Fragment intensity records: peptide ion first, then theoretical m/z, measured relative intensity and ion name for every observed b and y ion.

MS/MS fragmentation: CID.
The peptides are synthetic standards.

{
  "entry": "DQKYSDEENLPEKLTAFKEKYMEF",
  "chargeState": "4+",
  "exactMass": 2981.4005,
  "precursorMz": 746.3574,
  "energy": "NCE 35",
  "masses": [244.093, 268.129, 295.129, 311.645, 325.493, 359.167, 369.159, 372.188, 374.516, 398.195, 426.169, 433.680, 469.572, 487.736, 498.201, 512.271, 526.242, 535.251, 555.223, 555.285, 561.270, 587.636, 589.233, 597.620, 611.765, 621.299, 622.283, 625.330, 647.313, 660.291, 670.321, 703.855, 706.359, 724.812, 737.310, 749.373, 767.902, 787.715, 798.732, 816.726, 832.424, 845.402, 846.370, 853.087, 866.353, 880.950, 895.926, 896.767, 913.779, 931.444, 937.492, 939.781, 956.465, 974.465, 994.514, 995.395, 1004.979, 1059.035, 1069.026, 1109.438, 1121.534, 1123.556, 1133.547, 1181.070, 1192.571, 1197.595, 1222.522, 1224.586, 1279.126, 1293.618, 1319.575, 1344.647, 1406.702, 1448.618, 1534.797, 1576.713, 1760.893, 1861.881],
  "heights": [4, 1, 2, 1, 1, 1, 1, 2, 1, 1, 2, 1, 2, 1, 2, 1, 1, 5, 6, 6, 3, 26, 7, 5, 5, 1, 6, 7, 4, 5, 4, 4, 7, 5, 11, 2, 4, 7, 29, 27, 6, 2, 13, 7, 8, 100, 7, 14, 35, 4, 10, 16, 7, 5, 12, 11, 4, 2, 1, 10, 3, 3, 1, 1, 2, 1, 4, 4, 1, 1, 1, 1, 1, 1, 1, 1, 1, 1],
  "assignment": ["b2+", "b4++", "y2+", "b5++", "y7+++", "y5++", "b6++", "b3+", "y8+++", "y9+++", "y3+", "b7++", "y11+++", "y7++", "b8++", "y12+++", "b13+++", "b4+", "b9++", "y13+++", "y8++", "y14+++", "y4+", "b15+++", "b10++", "b16+++", "b5+", "y15+++", "y10++", "b11++", "b17+++", "y11++", "y17+++", "b12++", "b6+", "y18+++", "y12++", "y19+++", "b20+++", "y20+++", "y13++", "b14++", "y6+", "b21+++", "b7+", "y14++", "b15++", "b22+++", "y22+++", "b16++", "y15++", "b23+++", "y23+++", "y7+", "y16++", "b8+", "b17++", "y17++", "b18++", "b9+", "y8+", "y18++", "b19++", "y19++", "y9+", "b20++", "b10+", "y20++", "b21++", "y10+", "b11+", "b22++", "y11+", "b12+", "y12+", "b13+", "y14+", "b16+"]
}

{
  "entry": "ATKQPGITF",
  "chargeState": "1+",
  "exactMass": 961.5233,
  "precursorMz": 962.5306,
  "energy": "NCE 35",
  "masses": [301.187, 380.218, 429.246, 437.239, 526.298, 534.292, 583.320, 662.351, 696.404, 790.446, 797.452, 891.493],
  "heights": [1, 1, 15, 1, 1, 100, 1, 11, 33, 12, 23, 1],
  "assignment": ["b3+", "y3+", "b4+", "y4+", "b5+", "y5+", "b6+", "y6+", "b7+", "y7+", "b8+", "y8+"]
}

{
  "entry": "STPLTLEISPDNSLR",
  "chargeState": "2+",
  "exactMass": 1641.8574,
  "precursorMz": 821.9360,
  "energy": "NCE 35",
  "masses": [286.140, 288.203, 375.235, 399.224, 451.241, 489.278, 500.271, 572.304, 604.305, 613.356, 679.370, 701.358, 727.896, 742.398, 778.420, 788.390, 855.482, 901.474, 942.514, 1030.516, 1143.600, 1154.594, 1244.648, 1268.637, 1355.669, 1357.732, 1454.785, 1468.753],
  "heights": [1, 1, 1, 1, 1, 2, 2, 1, 2, 4, 1, 76, 100, 9, 1, 84, 19, 30, 22, 28, 11, 1, 7, 1, 1, 1, 1, 2],
  "assignment": ["b3+", "y2+", "y3+", "b4+", "y8++", "y4+", "b5+", "y10++", "y5+", "b6+", "y12++", "y6+", "y13++", "b7+", "y14++", "y7+", "b8+", "y8+", "b9+", "y9+", "y10+", "b11+", "y11+", "b12+", "b13+", "y12+", "y13+", "b14+"]
}

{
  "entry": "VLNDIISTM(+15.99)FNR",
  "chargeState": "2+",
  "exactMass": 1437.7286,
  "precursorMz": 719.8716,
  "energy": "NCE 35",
  "masses": [213.160, 289.162, 327.203, 436.230, 442.230, 499.260, 555.314, 583.266, 613.795, 668.398, 670.337, 684.313, 755.430, 771.345, 856.477, 884.429, 997.514, 1003.513, 1112.541, 1150.581, 1226.583, 1264.624, 1339.667],
  "heights": [1, 4, 3, 12, 18, 1, 34, 15, 9, 34, 4, 22, 5, 100, 3, 91, 11, 6, 6, 5, 10, 4, 1],
  "assignment": ["b2+", "y2+", "b3+", "y3+", "b4+", "y8++", "b5+", "y4+", "y10++", "b6+", "y11++", "y5+", "b7+", "y6+", "b8+", "y7+", "y8+", "b9+", "y9+", "b10+", "y10+", "b11+", "y11+"]
}

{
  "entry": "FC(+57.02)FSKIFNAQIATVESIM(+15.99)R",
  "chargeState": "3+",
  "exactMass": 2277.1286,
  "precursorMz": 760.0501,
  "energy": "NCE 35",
  "masses": [218.123, 308.106, 322.154, 392.197, 426.218, 435.238, 455.175, 461.737, 518.279, 522.270, 542.207, 558.271, 582.308, 617.827, 622.300, 651.313, 670.302, 678.842, 714.361, 748.382, 750.381, 783.386, 804.924, 814.419, 851.429, 878.940, 912.488, 922.456, 922.466, 930.454, 986.022, 1035.550, 1044.497, 1066.037, 1115.534, 1163.609, 1234.646, 1243.593, 1348.689, 1356.677, 1427.714, 1528.762],
  "heights": [1, 7, 6, 1, 1, 10, 4, 4, 5, 38, 3, 6, 4, 4, 27, 100, 36, 27, 26, 28, 33, 10, 1, 21, 56, 34, 6, 69, 69, 9, 24, 15, 9, 2, 8, 2, 1, 10, 1, 6, 2, 1],
  "assignment": ["y3++", "b2+", "y2+", "b6++", "y7++", "y3+", "b3+", "y8++", "y9++", "y4+", "b4+", "b9++", "y10++", "y11++", "b10++", "y5+", "b5+", "b11++", "b12++", "y13++", "y6+", "b6+", "y14++", "b14++", "y7+", "b15++", "y16++", "b16++", "y8+", "b7+", "y17++", "y9+", "b8+", "y18++", "b9+", "y10+", "y11+", "b10+", "y12+", "b11+", "b12+", "b13+"]
}

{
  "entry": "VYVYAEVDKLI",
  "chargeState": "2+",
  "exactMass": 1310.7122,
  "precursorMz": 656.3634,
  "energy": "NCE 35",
  "masses": [245.186, 263.139, 362.207, 373.281, 394.232, 475.763, 488.308, 525.271, 525.297, 534.274, 587.376, 590.816, 596.308, 716.419, 725.350, 787.456, 824.419, 939.446, 950.519, 1049.588, 1067.541, 1180.625, 1212.651],
  "heights": [8, 10, 8, 4, 1, 1, 7, 21, 21, 26, 6, 96, 9, 10, 21, 10, 13, 11, 20, 16, 100, 85, 1],
  "assignment": ["y2+", "b2+", "b3+", "y3+", "y7++", "y8++", "y4+", "b4+", "y9++", "b9++", "y5+", "b10++", "b5+", "y6+", "b6+", "y7+", "b7+", "b8+", "y8+", "y9+", "b9+", "b10+", "y10+"]
}

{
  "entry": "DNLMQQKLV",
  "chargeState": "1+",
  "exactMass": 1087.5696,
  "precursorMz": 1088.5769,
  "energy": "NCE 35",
  "masses": [343.161, 359.265, 474.202, 487.324, 602.260, 615.382, 730.319, 746.423, 858.414, 859.507, 971.498, 973.550],
  "heights": [5, 1, 5, 3, 6, 3, 19, 4, 10, 3, 100, 22],
  "assignment": ["b3+", "y3+", "b4+", "y4+", "b5+", "y5+", "b6+", "y6+", "b7+", "y7+", "b8+", "y8+"]
}